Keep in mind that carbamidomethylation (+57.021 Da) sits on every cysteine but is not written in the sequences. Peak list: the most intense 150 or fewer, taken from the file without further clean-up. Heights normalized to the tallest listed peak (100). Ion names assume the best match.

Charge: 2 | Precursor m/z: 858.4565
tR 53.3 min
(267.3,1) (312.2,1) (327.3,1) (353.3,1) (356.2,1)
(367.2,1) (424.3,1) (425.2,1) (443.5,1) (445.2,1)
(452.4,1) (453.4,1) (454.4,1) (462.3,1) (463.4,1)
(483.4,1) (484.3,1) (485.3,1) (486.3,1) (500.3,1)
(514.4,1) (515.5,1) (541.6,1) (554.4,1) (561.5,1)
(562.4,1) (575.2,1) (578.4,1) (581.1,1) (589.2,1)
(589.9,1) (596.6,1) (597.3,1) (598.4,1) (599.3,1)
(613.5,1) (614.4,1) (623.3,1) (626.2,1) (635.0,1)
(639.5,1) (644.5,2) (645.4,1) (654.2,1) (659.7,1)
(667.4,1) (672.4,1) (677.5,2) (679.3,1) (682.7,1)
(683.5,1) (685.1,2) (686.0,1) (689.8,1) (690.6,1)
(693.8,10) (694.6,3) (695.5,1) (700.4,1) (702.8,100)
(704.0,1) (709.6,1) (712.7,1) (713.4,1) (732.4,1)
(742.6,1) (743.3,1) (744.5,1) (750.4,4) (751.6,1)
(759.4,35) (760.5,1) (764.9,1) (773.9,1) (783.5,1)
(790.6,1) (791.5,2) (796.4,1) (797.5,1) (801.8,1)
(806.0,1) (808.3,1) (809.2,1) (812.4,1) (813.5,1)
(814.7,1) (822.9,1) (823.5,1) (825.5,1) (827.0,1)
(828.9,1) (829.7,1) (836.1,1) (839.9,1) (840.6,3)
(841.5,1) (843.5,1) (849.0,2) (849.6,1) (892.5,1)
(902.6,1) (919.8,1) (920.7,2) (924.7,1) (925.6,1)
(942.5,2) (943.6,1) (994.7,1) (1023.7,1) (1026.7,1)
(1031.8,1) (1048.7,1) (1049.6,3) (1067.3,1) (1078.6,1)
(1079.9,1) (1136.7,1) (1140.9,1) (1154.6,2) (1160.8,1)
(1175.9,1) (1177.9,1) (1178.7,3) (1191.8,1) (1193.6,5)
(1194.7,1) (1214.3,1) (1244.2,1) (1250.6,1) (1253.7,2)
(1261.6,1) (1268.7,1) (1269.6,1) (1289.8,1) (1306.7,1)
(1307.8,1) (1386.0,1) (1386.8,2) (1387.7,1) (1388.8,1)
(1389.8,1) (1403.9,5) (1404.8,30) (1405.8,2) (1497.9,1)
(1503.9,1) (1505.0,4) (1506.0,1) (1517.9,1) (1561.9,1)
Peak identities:
791.5 → y7
920.7 → y8
1049.6 → y9
1178.7 → y10
1404.8 → y12
702.8 → y12^2+
759.4 → y13^2+
1253.7 → b11
1505.0 → b13
693.8 → y12-18^2+
750.4 → y13-18^2+
1405.8 → y12 isotope
1506.0 → b13 isotope
Proposed sequence: VVIPEEEETQVK[+8.0142]DGK[+8.0142]
Certainty: very strong, 99%
PTMs: a heavy SILAC label on K12 and a heavy SILAC label on K15 | Chemical formula: C61[13C]12H122N14[15N]4O28 | Monoisotopic mass: 1714.8960 Da | Matched intensity: 67% | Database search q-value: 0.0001 | Taxon: Staphylococcus aureus | Neutral mass: 1714.898 Da | Residues whose order the peaks leave open: P4-E5, T9-V11, K12-D13, G14-K15

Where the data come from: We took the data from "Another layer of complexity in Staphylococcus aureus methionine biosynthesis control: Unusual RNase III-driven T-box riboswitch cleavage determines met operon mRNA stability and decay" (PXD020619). The sample was sourced from Staphylococcus aureus subsp. aureus str. Newman. Digest: trypsin. Precursors were fragmented using CID. The fragment scans are low resolution (about ±0.5 m/z).